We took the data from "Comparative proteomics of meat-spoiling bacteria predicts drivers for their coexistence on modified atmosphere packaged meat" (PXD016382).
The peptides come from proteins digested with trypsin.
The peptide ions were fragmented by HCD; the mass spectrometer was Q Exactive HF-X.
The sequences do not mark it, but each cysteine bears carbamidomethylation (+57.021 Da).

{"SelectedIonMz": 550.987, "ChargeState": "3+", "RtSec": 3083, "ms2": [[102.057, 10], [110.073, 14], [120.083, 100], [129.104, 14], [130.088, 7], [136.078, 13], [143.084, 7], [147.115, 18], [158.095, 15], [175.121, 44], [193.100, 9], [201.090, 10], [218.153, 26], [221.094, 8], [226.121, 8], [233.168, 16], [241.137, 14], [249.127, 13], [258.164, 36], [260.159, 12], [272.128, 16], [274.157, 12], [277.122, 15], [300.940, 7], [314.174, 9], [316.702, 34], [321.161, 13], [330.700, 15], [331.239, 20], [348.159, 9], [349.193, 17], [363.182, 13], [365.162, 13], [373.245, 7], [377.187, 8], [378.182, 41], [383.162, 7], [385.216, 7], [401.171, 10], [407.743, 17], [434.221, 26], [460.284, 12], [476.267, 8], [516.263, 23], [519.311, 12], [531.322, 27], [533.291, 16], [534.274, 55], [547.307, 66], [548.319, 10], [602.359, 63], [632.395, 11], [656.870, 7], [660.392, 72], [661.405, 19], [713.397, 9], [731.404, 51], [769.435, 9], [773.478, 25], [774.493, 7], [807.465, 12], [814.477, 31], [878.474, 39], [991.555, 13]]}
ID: IPQHAILFEAAEIAK
Probability: 0.99
Lower-ranked matches: none close
PTMs: none
Formula: C77H123N19O21
Backbone bonds with an ion: 13 of 14
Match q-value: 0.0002
Measured neutral mass: 1649.939 Da
Stretches of unproven order: P2-Q3
Marked peaks: 147.115: y1; 218.153: y2; 331.239: y3; 460.284: y4; 531.322: y5; 602.359: y6; 731.404: y7; 878.474: y8; 991.555: y9; 656.870: y12(2+); 769.435: y14(2+); 476.267: b4; 547.307: b5; 274.157: b5(2+); 660.392: b6; 330.700: b6(2+); 773.478: b7; 129.104: y1-18; 130.088: y1-17; 713.397: y7-18; 519.311: a5; 632.395: a6; 143.084: internal AA; 201.090: internal EA; 226.121: internal PQ; 249.127: internal FE-28; 272.128: internal EAA; 277.122: internal FE; 314.174: internal AEI; 348.159: internal FEA; 363.182: internal PQH; 385.216: internal AAEI; 401.171: internal EAAE; 434.221: internal PQHA; 102.057: imm E; 110.073: imm H; 120.083: imm F